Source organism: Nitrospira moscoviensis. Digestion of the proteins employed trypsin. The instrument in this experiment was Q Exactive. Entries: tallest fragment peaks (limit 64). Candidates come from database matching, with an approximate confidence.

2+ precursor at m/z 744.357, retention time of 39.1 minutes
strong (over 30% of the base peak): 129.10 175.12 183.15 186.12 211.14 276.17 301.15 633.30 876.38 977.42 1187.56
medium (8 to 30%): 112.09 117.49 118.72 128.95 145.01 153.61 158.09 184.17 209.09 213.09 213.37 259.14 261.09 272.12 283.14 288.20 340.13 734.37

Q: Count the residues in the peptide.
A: 14 residues.

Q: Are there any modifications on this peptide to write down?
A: No.

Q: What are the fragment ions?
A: y1 +R at 175.12, y2 +T at 276.17, y5 +PME at 633.30, y8 +GGE at 876.38, y9 +T at 977.42, y11 +PL at 1187.56, b2 +GK at 186.12, b3 +D at 301.15, y1-NH3 at 158.09, y2-NH3 at 259.14, b3-H2O at 283.14, int(PL-CO) at 183.15, int(PL) at 211.14, int(DP) at 213.09, int(ME) at 261.09, imm. R-NH3 at 112.09

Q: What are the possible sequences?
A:
#1 GKDPLTGGEPMETR (near certain, 99%)

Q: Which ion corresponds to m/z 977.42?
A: m/z 977.42 is labelled y9, which refers to the last 9 residues (TGGEPMETR), charge 1+.

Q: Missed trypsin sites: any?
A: Count: 1. Location: after K2.

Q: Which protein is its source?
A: Putative Nitrite oxidoreductase, beta subunit (NITMOv2_4027, A0A0K2GHK9), residues 255 to 268; number of other genes with the same peptide: 4.